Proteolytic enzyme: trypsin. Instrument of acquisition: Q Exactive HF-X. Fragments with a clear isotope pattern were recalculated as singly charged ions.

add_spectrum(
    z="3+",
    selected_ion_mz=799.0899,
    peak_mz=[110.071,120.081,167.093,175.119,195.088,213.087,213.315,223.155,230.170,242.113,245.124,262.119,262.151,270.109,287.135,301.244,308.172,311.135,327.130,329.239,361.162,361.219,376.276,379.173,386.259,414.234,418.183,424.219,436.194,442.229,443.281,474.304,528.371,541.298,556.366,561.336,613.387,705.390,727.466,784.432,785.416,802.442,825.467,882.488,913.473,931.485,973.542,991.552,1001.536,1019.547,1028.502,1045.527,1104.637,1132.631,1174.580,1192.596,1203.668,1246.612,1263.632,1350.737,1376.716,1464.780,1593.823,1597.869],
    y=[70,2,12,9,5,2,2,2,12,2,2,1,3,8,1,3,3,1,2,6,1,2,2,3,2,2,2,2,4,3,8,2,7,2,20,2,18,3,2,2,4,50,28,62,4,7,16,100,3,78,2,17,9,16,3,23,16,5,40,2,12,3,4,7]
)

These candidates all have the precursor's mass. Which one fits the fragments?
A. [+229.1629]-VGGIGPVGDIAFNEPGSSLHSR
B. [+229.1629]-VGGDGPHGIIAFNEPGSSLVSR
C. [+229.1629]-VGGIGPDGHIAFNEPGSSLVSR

C = [+229.1629]-VGGIGPDGHIAFNEPGSSLVSR. In terms of matched b and y ions, the counts are 7 for A, 21 for B and 25 for C.

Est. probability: 99%
Labelled peaks:
110.071 → imm. H
120.081 → imm. F
167.093 → int GH-28
175.119 → y1
195.088 → int GH
213.087 → int PD
230.170 → intact tag
242.113 → int PGS
245.124 → y2-17
262.119 → int FN
262.151 → y2
270.109 → int GPD
301.244 → a1
308.172 → int GHI
327.130 → int GPDG
329.239 → b1
361.219 → y3
386.259 → b2
442.229 → int PGSSL
443.281 → b3
474.304 → y4
528.371 → a4
541.298 → int PGSSLV
556.366 → b4
561.336 → y5
613.387 → b5
705.390 → y7
784.432 → y8-18
785.416 → y8-17
802.442 → y8
825.467 → b7
882.488 → b8
913.473 → y9-18
931.485 → y9
991.552 → a9
1001.536 → b9-18
1019.547 → b9
1028.502 → y10-17
1045.527 → y10
1104.637 → a10
1132.631 → b10
1174.580 → y11-18
1192.596 → y11
1203.668 → b11
1246.612 → y12-17
1263.632 → y12
1350.737 → b12
1376.716 → y13
1464.780 → b13
1593.823 → b14